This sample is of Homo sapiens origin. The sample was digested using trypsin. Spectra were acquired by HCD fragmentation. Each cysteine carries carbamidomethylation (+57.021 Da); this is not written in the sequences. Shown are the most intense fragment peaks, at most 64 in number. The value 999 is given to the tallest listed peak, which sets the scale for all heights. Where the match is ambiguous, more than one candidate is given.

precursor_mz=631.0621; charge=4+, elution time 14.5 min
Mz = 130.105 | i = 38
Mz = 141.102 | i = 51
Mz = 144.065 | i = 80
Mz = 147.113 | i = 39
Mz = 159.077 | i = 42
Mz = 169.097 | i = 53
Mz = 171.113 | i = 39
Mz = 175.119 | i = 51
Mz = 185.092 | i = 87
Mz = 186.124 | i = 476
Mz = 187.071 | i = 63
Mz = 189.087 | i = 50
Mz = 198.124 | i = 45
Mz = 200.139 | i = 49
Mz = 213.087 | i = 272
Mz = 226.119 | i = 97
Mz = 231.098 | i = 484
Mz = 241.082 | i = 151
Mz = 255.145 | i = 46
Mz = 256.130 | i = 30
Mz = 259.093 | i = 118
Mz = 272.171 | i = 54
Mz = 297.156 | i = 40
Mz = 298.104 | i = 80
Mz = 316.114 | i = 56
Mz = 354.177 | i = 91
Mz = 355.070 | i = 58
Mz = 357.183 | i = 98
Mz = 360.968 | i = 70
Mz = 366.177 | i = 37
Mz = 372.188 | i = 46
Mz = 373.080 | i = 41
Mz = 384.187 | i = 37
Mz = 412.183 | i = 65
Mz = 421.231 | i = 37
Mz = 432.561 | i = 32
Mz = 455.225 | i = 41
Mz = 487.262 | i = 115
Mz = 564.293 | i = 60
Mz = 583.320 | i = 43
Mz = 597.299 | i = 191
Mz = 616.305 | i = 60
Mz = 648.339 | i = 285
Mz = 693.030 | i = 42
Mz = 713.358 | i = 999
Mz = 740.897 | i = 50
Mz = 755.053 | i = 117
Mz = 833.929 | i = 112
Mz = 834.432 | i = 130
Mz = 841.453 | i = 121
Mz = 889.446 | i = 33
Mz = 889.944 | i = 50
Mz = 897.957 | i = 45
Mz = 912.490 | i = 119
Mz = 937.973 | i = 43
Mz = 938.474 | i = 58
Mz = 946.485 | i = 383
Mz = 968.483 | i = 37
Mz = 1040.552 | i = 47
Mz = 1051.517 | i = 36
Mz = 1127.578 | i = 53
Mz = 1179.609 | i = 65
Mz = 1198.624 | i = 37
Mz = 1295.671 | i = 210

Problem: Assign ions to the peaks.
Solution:
141.102,PA-CO internal
159.077,AS internal
169.097,PA internal
175.119,y1
186.124,GK internal
187.071,EG internal
198.124,PQ-CO internal
200.139,AK internal
226.119,PQ internal
231.098,a2
241.082,b2-H2O
255.145,y2-NH3
256.130,PAS internal
259.093,b2
272.171,y2
298.104,b3-H2O
316.114,b3
357.183,y6^2
372.188,GEGK internal
384.187,PASQ internal
412.183,PQGE internal
421.231,y7^2
432.561,y12^3
455.225,PASQA internal
487.262,y4
564.293,y10^2
583.320,PASQAK internal
597.299,PQGEGK internal
616.305,y5
648.339,y12^2
693.030,y20^3
713.358,y6
740.897,y14^2
755.053,y22^3
833.929,y16^2
834.432,y16^2 iso1
841.453,y7
889.446,y17-NH3^2
889.944,y17-NH3^2 iso1
897.957,y17^2
912.490,y8
937.973,y18-NH3^2
938.474,y18-NH3^2 iso1
946.485,y18^2
1040.552,y9
1127.578,y10
1198.624,y11
1295.671,y12

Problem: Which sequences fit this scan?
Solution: (ac)-SEGEGKPQGEGKPASQAKPESQPR 99%

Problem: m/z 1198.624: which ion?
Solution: You are looking at y11 at m/z 1198.624, which corresponds to the last 11 residues (ASQAKPESQPR), charge 1+.